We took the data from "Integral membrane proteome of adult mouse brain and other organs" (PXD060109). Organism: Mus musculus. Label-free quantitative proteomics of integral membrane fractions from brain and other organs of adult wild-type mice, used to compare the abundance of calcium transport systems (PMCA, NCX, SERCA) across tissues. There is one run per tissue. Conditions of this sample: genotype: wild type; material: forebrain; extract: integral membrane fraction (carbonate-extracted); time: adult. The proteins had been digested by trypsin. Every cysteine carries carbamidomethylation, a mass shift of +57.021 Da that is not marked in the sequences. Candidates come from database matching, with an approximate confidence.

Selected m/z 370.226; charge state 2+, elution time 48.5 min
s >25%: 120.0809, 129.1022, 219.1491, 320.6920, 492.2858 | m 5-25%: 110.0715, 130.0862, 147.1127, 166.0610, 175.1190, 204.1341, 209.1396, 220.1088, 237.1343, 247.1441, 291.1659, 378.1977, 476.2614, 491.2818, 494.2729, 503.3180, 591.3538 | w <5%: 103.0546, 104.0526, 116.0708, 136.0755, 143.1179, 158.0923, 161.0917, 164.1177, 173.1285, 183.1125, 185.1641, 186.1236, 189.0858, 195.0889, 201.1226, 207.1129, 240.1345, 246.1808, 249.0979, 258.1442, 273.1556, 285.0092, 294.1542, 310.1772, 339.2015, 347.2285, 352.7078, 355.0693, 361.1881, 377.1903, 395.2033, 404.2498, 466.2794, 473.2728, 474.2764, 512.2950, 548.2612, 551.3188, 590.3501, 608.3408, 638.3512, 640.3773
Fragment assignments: 147.1127 y1 | 347.2285 y3 | 503.3180 y5 | 640.3773 y6 | 320.6920 y6^2 | 237.1343 b2 | 294.1542 b3 | 129.1022 y1-H2O | 130.0862 y1-NH3 | 209.1396 a2 | 110.0715 immonium H
Assignment: VHGVSLK (0.95)
Modifications: none
Formula: C33H58N10O9
Monoisotopic mass: 738.4388 Da
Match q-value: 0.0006
Observed mass: 738.437 Da
Order taken from the database: S5-L6